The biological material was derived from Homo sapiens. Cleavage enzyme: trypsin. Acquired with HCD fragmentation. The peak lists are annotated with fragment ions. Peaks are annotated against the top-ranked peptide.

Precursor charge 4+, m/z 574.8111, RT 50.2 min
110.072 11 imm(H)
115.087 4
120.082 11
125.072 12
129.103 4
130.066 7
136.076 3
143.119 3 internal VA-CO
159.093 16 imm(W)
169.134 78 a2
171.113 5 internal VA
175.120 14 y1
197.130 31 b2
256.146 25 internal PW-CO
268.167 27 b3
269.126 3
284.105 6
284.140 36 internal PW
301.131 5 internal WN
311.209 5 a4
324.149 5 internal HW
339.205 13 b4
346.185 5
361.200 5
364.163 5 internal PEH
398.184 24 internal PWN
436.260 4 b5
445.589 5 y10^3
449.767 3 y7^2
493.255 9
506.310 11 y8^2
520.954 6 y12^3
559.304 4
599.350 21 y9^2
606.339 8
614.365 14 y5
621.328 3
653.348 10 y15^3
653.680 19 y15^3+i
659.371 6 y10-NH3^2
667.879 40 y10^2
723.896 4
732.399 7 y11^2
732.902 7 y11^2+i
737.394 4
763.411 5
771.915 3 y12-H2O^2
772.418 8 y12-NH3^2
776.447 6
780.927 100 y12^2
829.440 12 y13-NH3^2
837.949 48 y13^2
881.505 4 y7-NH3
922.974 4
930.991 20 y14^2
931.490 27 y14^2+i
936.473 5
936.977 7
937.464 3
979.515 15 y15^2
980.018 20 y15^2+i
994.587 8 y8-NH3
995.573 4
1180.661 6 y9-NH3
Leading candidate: PVAAPWNPEHWLQRPQLTR
Confidence: 99%
Elemental formula: C106H158N32O26
Calculated monoisotopic mass: 2295.2025 Da
Intensity explained: 85%
Source protein: Amine oxidase [copper-containing] 2 (AOC2, O75106)
Location: 544-562